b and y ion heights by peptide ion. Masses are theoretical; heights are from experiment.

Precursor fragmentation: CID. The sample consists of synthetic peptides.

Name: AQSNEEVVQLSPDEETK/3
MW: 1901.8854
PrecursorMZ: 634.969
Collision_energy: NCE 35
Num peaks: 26
200.103 3 b2
359.666 4 y6++
401.178 1 b4
403.182 5 y7++
459.724 4 y8++
506.246 5 y4
523.754 7 y9++
530.221 5 b5
573.288 4 y10++
621.273 3 y5
622.822 100 y11++
659.263 6 b6
687.343 2 y12++
718.325 30 y6
751.865 2 y13++
758.332 20 b7
805.357 33 y7
808.886 3 y14++
852.402 36 y15++
857.400 9 b8
916.431 1 y16++
918.441 16 y8
985.458 20 b9
1046.500 4 y9
1098.543 4 b10
1185.575 2 b11

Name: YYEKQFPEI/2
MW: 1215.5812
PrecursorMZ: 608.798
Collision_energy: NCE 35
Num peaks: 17
261.145 3 y2
327.134 25 b2
358.197 74 y3
456.177 12 b3
478.729 11 b7++
505.266 17 y4
527.266 5 y8++
543.251 77 b8++
584.271 6 b4
633.324 2 y5
712.330 13 b5
761.419 21 y6
859.398 100 b6
890.462 63 y7
956.451 7 b7
1053.525 3 y8
1085.494 12 b8

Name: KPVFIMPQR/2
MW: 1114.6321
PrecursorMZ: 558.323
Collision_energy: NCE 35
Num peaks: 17
175.119 3 y1
226.155 13 b2
325.223 9 b3
400.230 27 y3
445.749 1 y7++
471.267 3 b8++
472.292 14 b4
494.276 71 y8++
531.271 45 y4
585.376 19 b5
644.355 42 y5
716.416 16 b6
791.423 100 y6
813.469 1 b7
890.492 51 y7
941.528 6 b8
987.544 66 y8

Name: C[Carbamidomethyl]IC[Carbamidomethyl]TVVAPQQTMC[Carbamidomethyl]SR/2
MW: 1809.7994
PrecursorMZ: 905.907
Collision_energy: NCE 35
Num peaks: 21
422.182 4 y3
434.153 5 b3
535.200 3 b4
553.222 4 y4
589.276 2 y10++
634.269 13 b5
654.270 4 y5
733.337 29 b6
769.350 4 y13++
782.328 4 y6
804.374 28 b7
1007.440 100 y8
1078.477 92 y9
1157.544 2 b10
1177.545 70 y10
1258.592 4 b11
1276.614 5 y11
1377.661 5 y12
1389.632 4 b12
1537.692 2 y13
1549.663 1 b13

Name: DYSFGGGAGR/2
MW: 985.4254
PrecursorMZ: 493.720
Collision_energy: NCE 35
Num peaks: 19
175.119 1 y1
232.140 6 y2
279.098 37 b2
303.178 4 y3
311.159 2 y7++
354.675 8 y8++
360.199 9 y4
366.130 27 b3
417.220 21 y5
436.206 8 y9++
474.242 71 y6
513.198 6 b4
570.219 11 b5
621.310 44 y7
627.241 5 b6
684.262 3 b7
708.342 100 y8
755.299 8 b8
812.321 2 b9

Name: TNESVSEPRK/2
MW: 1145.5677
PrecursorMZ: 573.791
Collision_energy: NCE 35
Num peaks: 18
216.098 22 b2
345.140 22 b3
400.267 73 y3
401.725 20 y7++
432.173 12 b4
466.246 30 y8++
500.738 4 b9++
523.267 20 y9++
529.309 30 y4
531.241 16 b5
616.341 100 y5
618.273 6 b6
715.410 40 y6
747.316 9 b7
802.442 76 y7
844.368 5 b8
931.484 43 y8
1000.469 10 b9